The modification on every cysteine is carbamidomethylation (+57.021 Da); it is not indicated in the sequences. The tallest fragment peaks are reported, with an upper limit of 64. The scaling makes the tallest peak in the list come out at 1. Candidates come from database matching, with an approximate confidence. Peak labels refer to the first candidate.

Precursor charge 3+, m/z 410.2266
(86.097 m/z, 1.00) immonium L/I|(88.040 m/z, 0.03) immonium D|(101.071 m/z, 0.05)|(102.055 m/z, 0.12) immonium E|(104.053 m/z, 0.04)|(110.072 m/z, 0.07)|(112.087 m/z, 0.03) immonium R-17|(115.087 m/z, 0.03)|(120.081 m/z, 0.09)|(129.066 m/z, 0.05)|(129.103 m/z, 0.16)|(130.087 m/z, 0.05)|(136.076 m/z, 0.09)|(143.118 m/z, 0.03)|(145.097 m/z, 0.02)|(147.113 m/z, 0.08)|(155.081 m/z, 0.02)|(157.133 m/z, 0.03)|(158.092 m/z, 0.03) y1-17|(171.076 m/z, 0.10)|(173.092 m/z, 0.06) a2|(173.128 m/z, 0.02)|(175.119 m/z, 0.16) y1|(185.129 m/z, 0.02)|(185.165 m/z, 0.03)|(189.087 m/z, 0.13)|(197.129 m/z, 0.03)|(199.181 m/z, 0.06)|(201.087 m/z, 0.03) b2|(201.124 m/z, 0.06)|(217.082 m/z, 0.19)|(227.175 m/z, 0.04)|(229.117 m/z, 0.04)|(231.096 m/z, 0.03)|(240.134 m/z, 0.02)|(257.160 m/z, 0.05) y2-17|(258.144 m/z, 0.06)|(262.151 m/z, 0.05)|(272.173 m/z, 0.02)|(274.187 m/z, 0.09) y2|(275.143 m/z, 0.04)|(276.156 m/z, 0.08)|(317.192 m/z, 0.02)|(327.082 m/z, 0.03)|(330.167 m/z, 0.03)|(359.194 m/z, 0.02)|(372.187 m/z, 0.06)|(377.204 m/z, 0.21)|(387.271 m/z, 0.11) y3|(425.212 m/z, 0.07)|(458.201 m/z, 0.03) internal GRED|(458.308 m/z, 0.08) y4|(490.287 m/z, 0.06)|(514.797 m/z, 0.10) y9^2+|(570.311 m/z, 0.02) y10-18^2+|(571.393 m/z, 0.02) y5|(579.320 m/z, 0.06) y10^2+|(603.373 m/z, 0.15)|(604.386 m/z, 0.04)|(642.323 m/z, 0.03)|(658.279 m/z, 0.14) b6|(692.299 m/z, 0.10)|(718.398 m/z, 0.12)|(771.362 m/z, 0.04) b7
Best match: AEGREDIAIVR
Conf.: 0.99
Mods: none; Calculated mass: 1227.6571 Da; Error: +0.7 ppm; Matched intensity: 44%; Bond coverage: 7 of 10; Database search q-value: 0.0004

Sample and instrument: The digesting enzyme was trypsin. The fragmentation method was HCD, and the measurements were made on Q Exactive HF.